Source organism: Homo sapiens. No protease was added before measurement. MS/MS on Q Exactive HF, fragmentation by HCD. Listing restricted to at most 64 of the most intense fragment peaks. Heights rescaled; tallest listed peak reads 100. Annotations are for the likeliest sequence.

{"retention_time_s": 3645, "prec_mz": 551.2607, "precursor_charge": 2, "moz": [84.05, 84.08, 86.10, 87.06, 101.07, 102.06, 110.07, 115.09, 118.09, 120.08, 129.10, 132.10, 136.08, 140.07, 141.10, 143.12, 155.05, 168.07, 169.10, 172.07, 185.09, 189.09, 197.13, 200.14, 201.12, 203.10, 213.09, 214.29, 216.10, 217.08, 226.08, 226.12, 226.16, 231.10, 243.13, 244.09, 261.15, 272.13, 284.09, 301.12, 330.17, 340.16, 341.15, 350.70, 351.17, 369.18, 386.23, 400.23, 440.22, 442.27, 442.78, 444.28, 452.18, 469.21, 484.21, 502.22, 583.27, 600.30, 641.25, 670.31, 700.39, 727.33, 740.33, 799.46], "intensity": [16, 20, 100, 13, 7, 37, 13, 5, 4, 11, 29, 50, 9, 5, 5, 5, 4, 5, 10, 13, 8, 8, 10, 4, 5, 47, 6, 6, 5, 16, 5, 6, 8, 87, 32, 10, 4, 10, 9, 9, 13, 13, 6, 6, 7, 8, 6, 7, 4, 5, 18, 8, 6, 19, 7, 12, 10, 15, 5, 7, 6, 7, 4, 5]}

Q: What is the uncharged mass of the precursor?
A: 1100.507 Da, where the mass equals 2 times (m/z − 1.00728).

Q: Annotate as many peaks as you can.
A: imm E-H2O 84.05, imm L/I 86.10, imm N 87.06, imm E 102.06, y1 132.10, internal PA-CO 141.10, internal PA 169.10, internal GN 172.07, a2 203.10, b2-H2O 213.09, internal NE-CO 216.10, internal NE-H2O 226.08, internal PAG 226.12, b2 231.10, y2-H2O 243.13, internal NE 244.09, y2 261.15, internal VGD 272.13, internal GNE 301.12, b3 330.17, internal PAGN 340.16, internal GDPA 341.15, b4-H2O 369.18, internal PAGNE 469.21, b5-H2O 484.21, b5 502.22, y6-NH3 583.27, y6 600.30, b7 670.31, b8 727.33

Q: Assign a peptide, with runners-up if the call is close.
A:
- TEVGDPAGNEL 99%